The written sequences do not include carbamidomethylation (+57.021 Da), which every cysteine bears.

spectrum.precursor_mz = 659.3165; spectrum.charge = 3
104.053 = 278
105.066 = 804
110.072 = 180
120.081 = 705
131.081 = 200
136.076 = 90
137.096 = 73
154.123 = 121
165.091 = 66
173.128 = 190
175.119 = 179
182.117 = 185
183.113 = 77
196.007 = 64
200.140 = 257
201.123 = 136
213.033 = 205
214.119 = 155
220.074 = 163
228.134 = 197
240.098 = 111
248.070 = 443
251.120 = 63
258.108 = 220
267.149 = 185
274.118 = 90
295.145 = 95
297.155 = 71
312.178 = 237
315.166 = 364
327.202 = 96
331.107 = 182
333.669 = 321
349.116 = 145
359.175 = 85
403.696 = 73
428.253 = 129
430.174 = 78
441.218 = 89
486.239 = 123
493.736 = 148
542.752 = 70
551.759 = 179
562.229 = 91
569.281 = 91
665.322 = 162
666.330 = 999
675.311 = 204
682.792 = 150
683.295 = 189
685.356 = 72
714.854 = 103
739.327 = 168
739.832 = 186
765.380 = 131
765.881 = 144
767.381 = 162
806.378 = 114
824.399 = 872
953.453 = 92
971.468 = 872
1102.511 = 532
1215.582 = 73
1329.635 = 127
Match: (+43.01)-RSCTVNIMFGTPQEHR (90%)
Modified residues: carbamylation on the N-terminus; Chemical formula: C81H130N28O26S2; Calculated monoisotopic mass: 1974.9152 Da; Error: +6.3 ppm; Explained intensity: 73%; Backbone bonds with an ion: 13 of 15; Protein's organism: Homo sapiens; Neutral mass: 1974.928 Da
Peak labels:
ion	m/z
Imm-M	104.053
Imm-H	110.072
Imm-F	120.081
int. TV-CO	173.128
y(1)	175.119
int. TV-H2O	183.113
int. NI-CO	200.140
int. TV	201.123
int. VN	214.119
int. SC-CO	220.074
int. NI	228.134
int. QE-H2O	240.098
int. SC	248.070
int. QE	258.108
int. TVN-H2O	297.155
y(2)	312.178
int. TVN	315.166
int. VNI	327.202
int. SCT-H2O	331.107
y(5)^2	333.669
int. SCT	349.116
int. NIM	359.175
y(7)-H2O^2	403.696
int. TVNI	428.253
y(3)	441.218
y(8)^2	486.239
y(9)-H2O^2	542.752
y(9)^2	551.759
y(4)	569.281
y(11)^2	665.322
y(5)	666.330
y(12)^2	714.854
y(13)^2	765.380
y(13)^2 13C	765.881
y(6)	767.381
y(7)	824.399
y(8)-H2O	953.453
y(8)	971.468
y(9)	1102.511
y(10)	1215.582
y(11)	1329.635

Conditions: The sample was taken from Homo sapiens. Sample details: material: cultured cells; method: SILAC triplex (light, medium, heavy), Q Exactive HCD DDA; mixed cell types: embryonic stem cells, embryonic stem cell-derived MSC, bone marrow-derived MSC; extract: chromatin-bound protein fraction; fraction: 8. Fragmentation mode: HCD.